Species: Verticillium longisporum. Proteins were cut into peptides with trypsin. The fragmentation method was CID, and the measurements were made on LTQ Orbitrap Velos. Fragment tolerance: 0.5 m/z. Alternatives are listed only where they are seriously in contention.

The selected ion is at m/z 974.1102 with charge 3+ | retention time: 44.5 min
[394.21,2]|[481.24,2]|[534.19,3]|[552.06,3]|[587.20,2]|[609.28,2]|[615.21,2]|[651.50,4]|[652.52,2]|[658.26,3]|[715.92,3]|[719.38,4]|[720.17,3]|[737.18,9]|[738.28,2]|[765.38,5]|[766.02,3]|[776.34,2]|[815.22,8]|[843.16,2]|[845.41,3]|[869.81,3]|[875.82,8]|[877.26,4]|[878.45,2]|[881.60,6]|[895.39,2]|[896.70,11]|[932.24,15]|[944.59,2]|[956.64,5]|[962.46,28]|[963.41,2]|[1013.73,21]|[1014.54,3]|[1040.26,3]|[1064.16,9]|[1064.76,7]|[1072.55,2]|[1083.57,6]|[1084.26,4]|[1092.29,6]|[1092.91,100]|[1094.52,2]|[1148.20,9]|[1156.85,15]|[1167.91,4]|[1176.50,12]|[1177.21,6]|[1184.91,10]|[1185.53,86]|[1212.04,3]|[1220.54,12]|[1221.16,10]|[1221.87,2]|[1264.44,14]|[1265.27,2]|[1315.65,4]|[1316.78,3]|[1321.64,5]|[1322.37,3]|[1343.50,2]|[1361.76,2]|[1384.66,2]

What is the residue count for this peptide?
Residues: 28.

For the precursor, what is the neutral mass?
2919.309 Da, the result of (m/z minus 1.00728) times 3.

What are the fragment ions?
y6 at 651.50, y8 +GH at 845.41, y13 at 1315.65, y14 2+ +D at 715.92, y16 2+ +VV at 815.22, y17 2+ +Y at 896.70, y18 2+ +A at 932.24, y19 2+ +Y at 1013.73, y20 2+ +T at 1064.16, y21 2+ +G at 1092.91, y22 2+ +Q at 1156.85, y23 2+ +G at 1185.53, y24 2+ +A at 1220.54, y26 2+ +DS at 1321.64, b3 +YDD at 394.21, b5 +SA at 552.06, b7 +GQ at 737.18, b9 +GT at 895.39, b5-H2O at 534.19, b7-H2O at 719.38, b9-H2O at 877.26, y23-H2O 2+ or y23-NH3 2+ at 1176.50, y25 2+ or a12 at 1264.44, y6 13C at 652.52, b7 13C at 738.28, b9-H2O 13C at 878.45

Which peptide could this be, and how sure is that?
* YDDSAGQGTYAYVVDSGVQVGHSQFGGR: 0.99

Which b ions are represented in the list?
b3, b5, b7 and b9.

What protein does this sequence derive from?
Peptidase S8/S53 domain-containing protein (BN1708_002574, A0A0G4KTS2), residues 268 to 295 (shared; other genes: 4).

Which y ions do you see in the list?
y6, y8, y13, y14, y16, y17, y18, y19, y20, y21, y22, y23, y24 and y26.

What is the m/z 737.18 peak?
For m/z 737.18, the assignment is b7: the first 7 residues (YDDSAGQ), charge 1+.